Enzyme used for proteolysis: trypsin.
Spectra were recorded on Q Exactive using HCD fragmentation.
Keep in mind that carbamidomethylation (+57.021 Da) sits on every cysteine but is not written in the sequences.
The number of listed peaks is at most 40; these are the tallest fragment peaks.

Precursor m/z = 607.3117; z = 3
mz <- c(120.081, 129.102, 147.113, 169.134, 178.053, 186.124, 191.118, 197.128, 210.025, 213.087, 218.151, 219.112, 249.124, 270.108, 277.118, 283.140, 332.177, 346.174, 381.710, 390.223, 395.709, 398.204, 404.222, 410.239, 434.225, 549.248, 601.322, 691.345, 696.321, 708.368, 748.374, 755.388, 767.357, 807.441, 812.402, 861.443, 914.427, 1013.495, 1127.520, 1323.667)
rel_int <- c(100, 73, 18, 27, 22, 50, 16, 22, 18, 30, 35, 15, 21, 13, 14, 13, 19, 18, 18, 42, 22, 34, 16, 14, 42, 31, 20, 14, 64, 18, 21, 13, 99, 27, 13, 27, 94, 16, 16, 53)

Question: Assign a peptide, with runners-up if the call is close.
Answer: VPDGKPVNVFAFDSEAK
Est. probability: 0.98

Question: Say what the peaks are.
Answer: 147.113 -> y1 | 218.151 -> y2 | 434.225 -> y4 | 549.248 -> y5 | 696.321 -> y6 | 767.357 -> y7 | 914.427 -> y8 | 1013.495 -> y9 | 1323.667 -> y12 | 812.402 -> y15^2+ | 197.128 -> b2 | 807.441 -> b8 | 404.222 -> b8^2+ | 129.102 -> y1-18 | 395.709 -> b8-17^2+ | 169.134 -> a2 | 186.124 -> GK internal | 191.118 -> FA-28 internal | 213.087 -> PD internal | 219.112 -> FA internal | 270.108 -> PDG internal | 398.204 -> PDGK internal | 410.239 -> PVNV internal | 120.081 -> Imm-F